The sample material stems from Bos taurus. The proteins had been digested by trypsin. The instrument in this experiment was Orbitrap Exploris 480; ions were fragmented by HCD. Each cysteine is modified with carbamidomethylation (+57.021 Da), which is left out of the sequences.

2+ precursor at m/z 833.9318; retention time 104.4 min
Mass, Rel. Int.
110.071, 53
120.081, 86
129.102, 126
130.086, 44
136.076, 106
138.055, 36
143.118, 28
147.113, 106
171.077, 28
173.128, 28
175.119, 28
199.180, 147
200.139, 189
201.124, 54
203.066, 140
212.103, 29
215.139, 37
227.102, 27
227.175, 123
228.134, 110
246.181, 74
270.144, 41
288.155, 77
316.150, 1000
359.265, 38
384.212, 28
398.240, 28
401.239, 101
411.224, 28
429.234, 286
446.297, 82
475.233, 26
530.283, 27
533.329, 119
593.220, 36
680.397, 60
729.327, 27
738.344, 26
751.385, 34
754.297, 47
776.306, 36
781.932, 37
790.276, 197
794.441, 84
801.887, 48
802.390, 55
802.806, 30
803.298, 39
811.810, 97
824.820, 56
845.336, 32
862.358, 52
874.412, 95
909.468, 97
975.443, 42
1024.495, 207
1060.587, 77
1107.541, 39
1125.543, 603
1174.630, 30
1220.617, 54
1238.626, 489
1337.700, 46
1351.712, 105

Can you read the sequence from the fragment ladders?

The precursor ion at m/z 833.9318 carries charge 2+, so its neutral mass is 1665.849 Da.

Reading from the C-terminal end, the y series starts at water plus a proton (19.018):
y1 147.113: +128.095 = K
y2 246.181: +99.068 = V
y3 359.265: +113.084 = L/I
y4 446.297: +87.032 = S
y5 533.329: +87.032 = S
y6 680.397: +147.068 = F
y7 794.441: +114.044 = N
y8 909.468: +115.027 = D
y9 1024.495: +115.027 = D
y10 1125.543: +101.048 = T
y11 1238.626: +113.083 = L/I
y12 1351.712: +113.086 = L/I
From the last y ion to the intact peptide (MH+): 315.14 = an unresolved gap

b series (read from the N-terminus; start 1.007, a proton):
b2 203.066: +202.059 = a gap, perhaps A + M, or D + S
b3 316.150: +113.084 = L/I
b4 429.234: +113.084 = L/I

Combined: {202.059}LLLTDDNFSSLVK. These steps give only the mass of each gap. Leu and Ile weigh the same, so both are written L.

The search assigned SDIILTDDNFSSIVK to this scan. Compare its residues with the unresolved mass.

SD accounts for the 202.059 gap (calc. 202.059).
Its calculated mass is 1665.846 Da, and the precursor gives 1665.849.

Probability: 99%
Explained peaks: {"y1 +K": 147.113, "y2 +V": 246.181, "y3 +I": 359.265, "y4 +S": 446.297, "y5 +S": 533.329, "y6 +F": 680.397, "y7 +N": 794.441, "y8 +D": 909.468, "y9 +D": 1024.495, "y10 +T": 1125.543, "y11 +L": 1238.626, "y12 +I": 1351.712, "b2 +SD": 203.066, "b3 +I": 316.150, "b4 +I": 429.234, "y1-H2O": 129.102, "y1-NH3": 130.086, "y10-H2O": 1107.541, "y11-H2O": 1220.617, "b4-H2O": 411.224, "a3": 288.155, "a4": 401.239, "int SI-CO": 173.128, "int II-CO": 199.180, "int SI": 201.124, "int LT": 215.139, "int II": 227.175, "imm. F": 120.081}